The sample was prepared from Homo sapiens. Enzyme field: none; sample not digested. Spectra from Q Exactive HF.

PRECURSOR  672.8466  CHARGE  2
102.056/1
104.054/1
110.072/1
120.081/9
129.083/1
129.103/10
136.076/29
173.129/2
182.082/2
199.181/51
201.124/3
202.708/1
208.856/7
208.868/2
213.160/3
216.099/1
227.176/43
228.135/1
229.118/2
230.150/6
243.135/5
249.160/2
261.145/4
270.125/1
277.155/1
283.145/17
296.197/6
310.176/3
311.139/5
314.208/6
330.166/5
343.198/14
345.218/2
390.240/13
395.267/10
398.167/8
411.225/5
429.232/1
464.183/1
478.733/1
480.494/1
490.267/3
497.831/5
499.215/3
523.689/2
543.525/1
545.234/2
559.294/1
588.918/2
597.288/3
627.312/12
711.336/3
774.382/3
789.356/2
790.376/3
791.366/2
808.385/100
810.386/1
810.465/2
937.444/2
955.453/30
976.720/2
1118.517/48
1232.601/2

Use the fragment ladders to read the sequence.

Precursor m/z 672.8466, charge 2+, neutral mass 1343.679 Da.

The y ions, taken from the C-terminus, build up from water plus a proton (19.018):
y1 182.082: +163.064 = Y
y2 310.176: +128.094 = K
y3 411.225: +101.049 = T
y 597.288: +186.063 = a mass that would fit W, or A + D, or E + G
y 711.336: +114.048 = N
y 808.385: +97.049 = P
y 955.453: +147.068 = F
y 1118.517: +163.064 = Y
MH+ - last y ion: 226.17 = perhaps L/I + L/I

Stepping through the b ions from the N-terminus, beginning from a proton (1.007):
b2 227.176: +226.169 = perhaps L/I + L/I
b3 390.240: +163.064 = Y

These steps get as far as <gap 226.169>YFPN<gap 186.063>TKY, leaving the gaps open.

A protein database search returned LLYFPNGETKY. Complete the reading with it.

LL accounts for the 226.169 gap (calc. 226.168).
GE accounts for the 186.063 gap (calc. 186.064).
The peptide's calculated mass is 1343.676 Da.

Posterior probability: 0.99
Annotation: 182.08 -> y1, 310.18 -> y2, 411.23 -> y3, 597.29 -> y5, 711.34 -> y6, 808.39 -> y7, 955.45 -> y8, 1118.52 -> y9, 227.18 -> b2, 390.24 -> b3, 790.38 -> y7-H2O, 791.37 -> y7-NH3, 937.44 -> y8-H2O, 199.18 -> a2, 230.15 -> int TK, 249.16 -> int LY-CO, 277.16 -> int LY, 283.15 -> int YF-CO, 311.14 -> int YF, 398.17 -> int PNGE, 499.22 -> int PNGET, 627.31 -> int PNGETK, 102.06 -> Imm-E, 120.08 -> Imm-F, 136.08 -> Imm-Y